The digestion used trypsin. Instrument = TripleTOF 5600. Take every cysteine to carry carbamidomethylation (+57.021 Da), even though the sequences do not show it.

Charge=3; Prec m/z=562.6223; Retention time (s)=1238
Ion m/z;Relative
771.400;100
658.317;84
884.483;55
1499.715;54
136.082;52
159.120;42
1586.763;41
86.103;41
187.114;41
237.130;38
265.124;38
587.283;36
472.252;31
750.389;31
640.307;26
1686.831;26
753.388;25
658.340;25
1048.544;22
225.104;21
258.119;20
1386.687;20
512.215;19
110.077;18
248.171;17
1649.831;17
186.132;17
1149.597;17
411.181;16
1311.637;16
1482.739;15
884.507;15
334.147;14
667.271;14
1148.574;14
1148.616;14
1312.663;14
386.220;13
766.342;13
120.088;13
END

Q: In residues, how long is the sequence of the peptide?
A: Length: 15 residues.

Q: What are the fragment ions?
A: 472.252 y4 | 587.283 y5 | 658.317 y6 | 771.400 y7 | 884.483 y8 | 1148.574 y10 | 1311.637 y11 | 1499.715 y13 | 750.389 y13++ | 1586.763 y14 | 187.114 b2 | 640.307 y6-H2O | 753.388 y7-H2O | 1482.739 y13-NH3

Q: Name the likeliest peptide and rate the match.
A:
1. VSSTYTYLLADSHTK (0.99)

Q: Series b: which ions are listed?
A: b2.